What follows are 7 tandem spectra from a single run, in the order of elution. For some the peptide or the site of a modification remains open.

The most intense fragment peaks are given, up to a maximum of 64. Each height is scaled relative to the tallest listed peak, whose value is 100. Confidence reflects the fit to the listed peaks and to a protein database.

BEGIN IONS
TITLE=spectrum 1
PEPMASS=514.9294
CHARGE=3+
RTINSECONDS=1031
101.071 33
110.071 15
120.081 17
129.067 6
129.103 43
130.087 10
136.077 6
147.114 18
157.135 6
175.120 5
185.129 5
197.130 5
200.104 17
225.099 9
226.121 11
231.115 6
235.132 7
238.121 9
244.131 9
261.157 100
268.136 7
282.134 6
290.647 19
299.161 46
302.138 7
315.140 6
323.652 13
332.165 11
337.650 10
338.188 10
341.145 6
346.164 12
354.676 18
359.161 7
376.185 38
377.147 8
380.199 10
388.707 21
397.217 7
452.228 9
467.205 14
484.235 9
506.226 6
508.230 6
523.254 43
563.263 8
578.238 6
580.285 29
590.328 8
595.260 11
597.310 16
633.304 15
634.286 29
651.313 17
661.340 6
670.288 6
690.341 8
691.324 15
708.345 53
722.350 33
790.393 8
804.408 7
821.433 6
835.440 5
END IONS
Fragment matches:
147.114  y1+ +K
261.157  y2+ +N
376.185  y3+ +N[+0.9840]
523.254  y4+ +F
651.313  y5+ +Q
722.350  y6+ +A
835.440  y7+ +L
338.188  b3+ +LSH
452.228  b4+ +N
580.285  b5+ +Q
290.647  b5++
708.345  b6+ +Q
354.676  b6++
821.433  b7+ +L
129.103  y1-H2O+
130.087  y1-NH3+
244.131  y2-NH3+
359.161  y3-NH3+
506.226  y4-NH3+
634.286  y5-NH3+
563.263  b5-NH3+
282.134  b5-NH3++
690.341  b6-H2O+
691.324  b6-NH3+
346.164  b6-NH3++
804.408  b7-NH3+
633.304  b11-NH3++
157.135  internal LA-CO
185.129  internal LA
200.104  internal AQ
225.099  internal SH
377.147  internal FN[+0.9840]N
467.205  internal SHNQ
508.230  internal HNQQ
101.071  imm(Q)
110.071  imm(H)
120.081  imm(F)
Candidate: LSHNQQLAQFN[+0.9840]NK
Confidence: 0.90
Other contenders: LSHNQQLAQFNN[+0.9840]K (prob. 0.05)
Same sequence; the site is what is uncertain.
Explained intensity: 73%; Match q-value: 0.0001; Protein: Presequence translocated-associated motor subunit PAM17, mitochondrial (PAM17, P36147)

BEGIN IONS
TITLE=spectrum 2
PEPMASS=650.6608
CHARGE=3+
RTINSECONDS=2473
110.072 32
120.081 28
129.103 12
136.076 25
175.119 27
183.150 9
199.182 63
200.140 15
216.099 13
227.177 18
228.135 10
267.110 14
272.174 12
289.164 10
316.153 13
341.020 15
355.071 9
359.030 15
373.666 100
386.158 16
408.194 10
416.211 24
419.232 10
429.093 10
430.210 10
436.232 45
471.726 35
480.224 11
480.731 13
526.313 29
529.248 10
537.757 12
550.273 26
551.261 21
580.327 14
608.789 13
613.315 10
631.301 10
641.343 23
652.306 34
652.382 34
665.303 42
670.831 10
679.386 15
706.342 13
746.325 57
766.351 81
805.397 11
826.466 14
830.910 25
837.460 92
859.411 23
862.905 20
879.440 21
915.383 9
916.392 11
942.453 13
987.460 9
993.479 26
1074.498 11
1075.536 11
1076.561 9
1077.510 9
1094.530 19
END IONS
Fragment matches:
175.119  y1+ +R
526.313  y4+ +THI
641.343  y5+ +D
837.460  y7+ +PV
419.232  y7++
227.177  b2+ +LL
915.383  b8+
879.440  b16-H2O++
199.182  a2+
316.153  internal VDT
110.072  imm(H)
916.392  b8+ iso1
Candidate: LLDTDTSM[+15.9949]VVPVDTHIR with a sodium ion in place of a proton (+21.982 Da) (unlocalised)
Confidence: 0.40

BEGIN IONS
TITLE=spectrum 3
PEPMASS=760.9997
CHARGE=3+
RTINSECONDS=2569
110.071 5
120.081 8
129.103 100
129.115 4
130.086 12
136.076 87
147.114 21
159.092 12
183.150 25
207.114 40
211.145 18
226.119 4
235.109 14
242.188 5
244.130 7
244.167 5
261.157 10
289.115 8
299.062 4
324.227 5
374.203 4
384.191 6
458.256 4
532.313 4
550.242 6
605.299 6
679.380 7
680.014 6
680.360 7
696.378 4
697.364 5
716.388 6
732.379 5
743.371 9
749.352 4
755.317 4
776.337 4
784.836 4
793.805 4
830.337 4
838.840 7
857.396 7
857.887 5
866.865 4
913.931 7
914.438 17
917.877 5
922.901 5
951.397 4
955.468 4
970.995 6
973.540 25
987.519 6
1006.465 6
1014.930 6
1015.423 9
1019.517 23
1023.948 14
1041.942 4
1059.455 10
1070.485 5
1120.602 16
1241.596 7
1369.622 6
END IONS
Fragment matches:
147.114  y1+ +K
261.157  y2+ +N
605.299  y5+ +GTW
784.836  y14++
922.901  y16++ +LY
1023.948  y18++ +SD
1059.455  y19++ +A
235.109  b2+ +YA
550.242  b5+ +SDL
129.103  y1-H2O+
130.086  y1-NH3+
244.130  y2-NH3+
776.337  y14-NH3++
1014.930  y18-H2O++
1015.423  y18-NH3++
207.114  a2+
755.317  precursor-NH3+++
136.076  imm(Y)
159.092  imm(W)
Candidate: YASDLYAQQPVESADGTWNK and a calcium ion in place of two protons (+37.947 Da), position not fixed by the fragments
Confidence: 0.40

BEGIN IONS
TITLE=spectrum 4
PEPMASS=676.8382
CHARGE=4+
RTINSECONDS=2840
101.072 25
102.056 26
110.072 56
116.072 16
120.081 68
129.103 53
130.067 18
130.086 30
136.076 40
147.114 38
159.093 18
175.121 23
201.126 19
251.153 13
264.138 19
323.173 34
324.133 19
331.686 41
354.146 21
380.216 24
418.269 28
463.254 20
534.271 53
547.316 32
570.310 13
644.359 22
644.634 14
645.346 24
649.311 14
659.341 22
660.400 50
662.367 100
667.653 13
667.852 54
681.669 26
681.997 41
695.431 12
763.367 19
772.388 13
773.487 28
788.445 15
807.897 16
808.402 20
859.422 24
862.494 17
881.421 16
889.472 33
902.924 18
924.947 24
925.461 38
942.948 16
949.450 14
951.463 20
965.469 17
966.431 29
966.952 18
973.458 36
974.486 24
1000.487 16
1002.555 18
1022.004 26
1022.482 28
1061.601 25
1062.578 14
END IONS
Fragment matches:
147.114  y1+ +K
418.269  y4+ +TGI
547.316  y5+ +E
660.400  y6+ +L
773.487  y7+ +I
772.388  y14++
807.897  y15++ +A
881.421  y16++ +F
924.947  y17++ +S
973.458  y18++ +P
1022.004  y19++ +P
859.422  y24+++
662.367  b6+
331.686  b6++
380.216  b7++ +P
966.431  b18++
644.634  b18+++
129.103  y1-H2O+
130.086  y1-NH3+
201.126  y4-NH3++
763.367  y14-H2O++
644.359  b6-H2O+
645.346  b6-NH3+
323.173  b6-NH3++
463.254  b9-H2O++
251.153  internal IH
324.133  internal HAD
534.271  internal PIHAD
101.072  imm(Q)
102.056  imm(E)
110.072  imm(H)
120.081  imm(F)
808.402  y15++ iso1
Candidate: KPIHADPPSFAEQSTSAEILETGIK + a potassium ion in place of a proton (+37.956 Da) (site open)
Confidence: 0.40

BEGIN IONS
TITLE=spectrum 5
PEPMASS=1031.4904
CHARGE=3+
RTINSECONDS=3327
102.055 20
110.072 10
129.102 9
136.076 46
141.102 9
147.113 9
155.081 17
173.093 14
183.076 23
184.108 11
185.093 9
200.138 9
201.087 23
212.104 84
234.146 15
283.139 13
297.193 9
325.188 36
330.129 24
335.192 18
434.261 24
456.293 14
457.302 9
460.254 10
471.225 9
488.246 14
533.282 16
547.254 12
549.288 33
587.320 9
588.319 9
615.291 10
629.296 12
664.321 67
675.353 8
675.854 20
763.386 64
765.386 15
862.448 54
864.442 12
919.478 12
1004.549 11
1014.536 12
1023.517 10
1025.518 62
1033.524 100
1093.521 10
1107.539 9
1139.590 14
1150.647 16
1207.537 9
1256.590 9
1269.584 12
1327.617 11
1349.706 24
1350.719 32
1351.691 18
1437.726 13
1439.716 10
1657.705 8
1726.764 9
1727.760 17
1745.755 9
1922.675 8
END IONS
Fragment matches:
147.113  y1+ +K
234.146  y2+ +S
335.192  y3+ +T
434.261  y4+ +V
549.288  y5+ +D
664.321  y6+ +N[+0.9840]
763.386  y7+ +V
862.448  y8+ +V
1025.518  y9+ +Y
1349.706  y12+ +PNI
675.353  y12++
201.087  b2+ +EA
330.129  b3+ +E
129.102  y1-H2O+
183.076  b2-H2O+
471.225  b9-H2O++
1726.764  b16-NH3+
102.055  a1+
173.093  a2+
184.108  internal PN-CO
185.093  internal SP
212.104  internal PN
283.139  internal PNA
325.188  internal PNI
533.282  internal PNAIH
587.320  internal PNIYV
110.072  imm(H)
136.076  imm(Y)
1350.719  y12+ iso1
1727.760  b16-NH3+ iso1
Candidate: EAEPNAIHPFSDNYASPNIYVVN[+0.9840]DVTSK
Confidence: 0.90
Explained intensity: 62%; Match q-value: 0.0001; Protein: Large ribosomal subunit protein mL50 (MRPL13, Q02204)

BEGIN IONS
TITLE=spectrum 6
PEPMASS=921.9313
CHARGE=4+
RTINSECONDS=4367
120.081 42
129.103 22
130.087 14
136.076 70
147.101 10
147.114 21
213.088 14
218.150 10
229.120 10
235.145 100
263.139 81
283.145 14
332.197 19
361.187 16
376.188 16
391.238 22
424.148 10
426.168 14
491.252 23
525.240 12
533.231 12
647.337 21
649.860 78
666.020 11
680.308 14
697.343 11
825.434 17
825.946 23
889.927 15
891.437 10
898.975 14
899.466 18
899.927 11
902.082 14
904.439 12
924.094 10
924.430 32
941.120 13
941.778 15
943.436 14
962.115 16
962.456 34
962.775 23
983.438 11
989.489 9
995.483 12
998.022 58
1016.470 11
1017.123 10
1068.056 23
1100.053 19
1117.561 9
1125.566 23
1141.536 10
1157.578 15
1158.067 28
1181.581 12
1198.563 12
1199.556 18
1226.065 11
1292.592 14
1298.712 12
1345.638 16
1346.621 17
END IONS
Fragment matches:
147.114  y1+ +K
218.150  y2+ +A
332.197  y3+ +N
647.337  y6+ +SLD
1298.712  y12+
649.860  y12++
825.434  y15++ +HVD
898.975  y16++ +F
998.022  y18++ +PT
1100.053  y20++ +GM[+15.9949]
1157.578  y21++ +N[+0.9840]
924.094  y25+++
962.115  y27+++ +GG
1016.470  y28+++ +Y
1141.536  y31+++ +LDF
263.139  b2+ +YV
491.252  b4+ +LD
129.103  y1-H2O+
130.087  y1-NH3+
1068.056  y20-CH4SO++
1125.566  y21-CH4SO++
235.145  a2+
213.088  internal PD
229.120  internal LD
376.188  internal LDF
426.168  internal DFY
120.081  imm(F)
136.076  imm(Y)
924.430  y25+++ iso1
962.456  y27+++ iso1
Candidate: YVLDFYGGPDDEN[+0.9840]GM[+15.9949]PTFHVDVRPALDSLDNAK
Confidence: 0.85
Explained intensity: 64%; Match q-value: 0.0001; Protein: Holocytochrome-c synthase (CYC3, P06182)

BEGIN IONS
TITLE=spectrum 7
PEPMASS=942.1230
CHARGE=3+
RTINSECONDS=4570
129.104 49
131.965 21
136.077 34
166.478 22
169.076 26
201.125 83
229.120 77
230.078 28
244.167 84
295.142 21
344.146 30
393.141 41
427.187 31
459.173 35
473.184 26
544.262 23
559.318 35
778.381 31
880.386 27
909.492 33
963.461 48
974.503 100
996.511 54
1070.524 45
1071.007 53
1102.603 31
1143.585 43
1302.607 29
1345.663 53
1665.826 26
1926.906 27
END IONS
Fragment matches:
244.167  y2+ +PK
778.381  y7+
974.503  y9+ +PV
1102.603  y10+ +K
963.461  y17++
1070.524  y19++ +DV
229.120  b2+ +VE
344.146  b3+ +D
459.173  b4+ +D
129.104  y1-H2O+
201.125  a2+
Candidate: VEDDLLDVFNSSMEQKPVNFN[+0.9840]GTPK
Confidence: 0.70
Other contenders: VEDDLLDVFNSSMEQKPVN[+0.9840]FNGTPK (prob. 0.15)
Same sequence; the site is what is uncertain.
Protein: Small ribosomal subunit protein mS46 (RSM28, Q03430)

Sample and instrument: Material from Saccharomyces cerevisiae was analysed. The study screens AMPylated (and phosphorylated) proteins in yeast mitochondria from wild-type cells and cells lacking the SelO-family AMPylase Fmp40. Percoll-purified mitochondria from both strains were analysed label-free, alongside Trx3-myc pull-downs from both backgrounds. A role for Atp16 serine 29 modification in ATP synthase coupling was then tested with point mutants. Experimental condition: material: mitochondria; genotype: fmp40 deletion; method: Orbitrap Exploris 480, DDA positive mode. The enzyme used for digestion was trypsin. The peptide ions were fragmented by HCD.